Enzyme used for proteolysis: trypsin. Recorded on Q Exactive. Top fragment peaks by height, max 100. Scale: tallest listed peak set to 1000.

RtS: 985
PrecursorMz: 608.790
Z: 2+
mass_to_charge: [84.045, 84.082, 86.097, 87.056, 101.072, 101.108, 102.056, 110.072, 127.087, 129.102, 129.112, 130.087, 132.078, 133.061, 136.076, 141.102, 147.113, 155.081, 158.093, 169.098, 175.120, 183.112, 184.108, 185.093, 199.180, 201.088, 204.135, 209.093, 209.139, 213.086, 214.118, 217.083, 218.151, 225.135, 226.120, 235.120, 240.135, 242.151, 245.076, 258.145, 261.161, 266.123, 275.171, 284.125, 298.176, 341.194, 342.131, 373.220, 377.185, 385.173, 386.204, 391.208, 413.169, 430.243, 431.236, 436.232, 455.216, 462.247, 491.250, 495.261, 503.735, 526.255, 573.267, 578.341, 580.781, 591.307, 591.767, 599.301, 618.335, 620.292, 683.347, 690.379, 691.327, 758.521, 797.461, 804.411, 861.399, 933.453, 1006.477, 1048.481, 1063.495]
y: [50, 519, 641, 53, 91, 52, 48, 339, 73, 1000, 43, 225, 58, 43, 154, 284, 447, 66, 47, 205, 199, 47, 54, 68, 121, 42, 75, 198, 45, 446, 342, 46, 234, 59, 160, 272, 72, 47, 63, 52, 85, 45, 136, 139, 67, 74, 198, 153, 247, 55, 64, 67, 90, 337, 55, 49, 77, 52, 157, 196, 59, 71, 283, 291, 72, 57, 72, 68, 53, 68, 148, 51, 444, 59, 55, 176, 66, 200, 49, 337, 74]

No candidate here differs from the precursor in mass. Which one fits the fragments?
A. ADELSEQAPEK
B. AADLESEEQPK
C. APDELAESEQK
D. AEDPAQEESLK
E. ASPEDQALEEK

Option C, APDELAESEQK.

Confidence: 99%
Annotation:
147.113  y1+
275.171  y2+
491.250  y4+
620.292  y5+
691.327  y6+
804.411  y7+
933.453  y8+
1048.481  y9+
573.267  y10++
169.098  b2+
284.125  b3+
413.169  b4+
526.255  b5+
129.102  y1-H2O+
130.087  y1-NH3+
258.145  y2-NH3+
386.204  y3-H2O+
141.102  a2+
385.173  a4+
342.131  internal PDE
455.216  internal PDEL
84.045  immonium E-H2O
84.082  immonium K-NH3
86.097  immonium L/I
101.072  immonium Q
101.108  immonium K
102.056  immonium E